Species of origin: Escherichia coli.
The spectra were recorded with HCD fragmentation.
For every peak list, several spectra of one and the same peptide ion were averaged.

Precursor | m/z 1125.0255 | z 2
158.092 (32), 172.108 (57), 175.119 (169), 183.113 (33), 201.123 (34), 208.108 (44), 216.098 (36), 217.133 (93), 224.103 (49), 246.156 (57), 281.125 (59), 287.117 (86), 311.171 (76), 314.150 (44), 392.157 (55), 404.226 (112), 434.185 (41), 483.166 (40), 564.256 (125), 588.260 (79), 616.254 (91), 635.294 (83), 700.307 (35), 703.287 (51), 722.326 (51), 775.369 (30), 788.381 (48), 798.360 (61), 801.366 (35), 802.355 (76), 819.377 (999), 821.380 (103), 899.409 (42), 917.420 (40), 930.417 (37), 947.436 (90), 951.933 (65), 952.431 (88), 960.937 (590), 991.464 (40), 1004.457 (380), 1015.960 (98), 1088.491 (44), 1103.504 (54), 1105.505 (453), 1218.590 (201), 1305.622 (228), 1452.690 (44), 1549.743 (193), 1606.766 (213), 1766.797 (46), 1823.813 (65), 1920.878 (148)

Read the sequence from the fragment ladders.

Precursor neutral mass is 2248.036 Da (m/z 1125.0255, charge state 2+).

y-ion ladder, read starting at the C-terminus, from H2O plus a proton (19.018):
y1 175.119: +156.101 = R
y2 246.156: +71.037 = A
y4 404.226: +158.070 = a gap (could be A + S, or G + T, in either order)
y(n) 564.256: +160.030 = a gap (could be C + G, in either order)
y(n) 635.294: +71.038 = A
y(n) 722.326: +87.032 = S
y(n) 819.377: +97.051 = P
y(n) 947.436: +128.059 = Q
y(n) 1004.457: +57.021 = G
y(n) 1105.505: +101.048 = T
y(n) 1218.590: +113.085 = L/I
y(n) 1305.622: +87.032 = S
y(n) 1452.690: +147.068 = F
y(n) 1549.743: +97.053 = P
y(n) 1606.766: +57.023 = G
y(n) 1766.797: +160.031 = a gap (could be C + G, in either order)
y(n) 1823.813: +57.016 = G
y(n) 1920.878: +97.065 = P
Step from the last y ion to MH+: 328.17 = an unassigned stretch

Take a proton (1.007) as the start and read the b series from the N-terminus:
b2 201.123: +200.116 = a gap (could be L/I + S, or T + V, in either order)
b(n) 700.307: +499.184 = an unassigned stretch

Given the precursor mass, the b ion at 201.123 and the y ion at 1920.878 break bonds that are 128.05 apart: Q

These steps get as far as [200.116 Da]QPG[160.031 Da]GPFSLTGQPSA[160.030 Da][158.070 Da]AR, leaving the gaps open. I and L are not distinguished.

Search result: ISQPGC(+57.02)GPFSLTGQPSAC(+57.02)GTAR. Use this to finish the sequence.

Gap 200.116 -> IS (200.116)
Gap 160.031 -> C(+57.02) (160.031)
Gap 160.030 -> C(+57.02) (160.031)
Gap 158.070 -> GT (158.069)
Peptide mass: 2248.036 Da (calculated).

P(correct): 0.99
Fragment annotation: 158.092: y1-17 | 175.119: y1 | 183.113: b2-18 | 201.123: b2 | 216.098: SQ internal | 246.156: y2 | 311.171: b3-18 | 404.226: y4 | 564.256: y5 | 616.254: PGC(+57.02)GPF internal | 635.294: y6 | 700.307: b7 | 722.326: y7 | 775.369: y15^2 | 801.366: y8-18 | 802.355: y8-17 | 819.377: y8 | 930.417: y9-17 | 947.436: y9 | 951.933: y19-18^2 | 952.431: y19-17^2 | 960.937: y19^2 | 1004.457: y10 | 1015.960: y20-18^2 | 1105.505: y11 | 1218.590: y12 | 1305.622: y13 | 1452.690: y14 | 1549.743: y15 | 1606.766: y16 | 1766.797: y17 | 1823.813: y18 | 1920.878: y19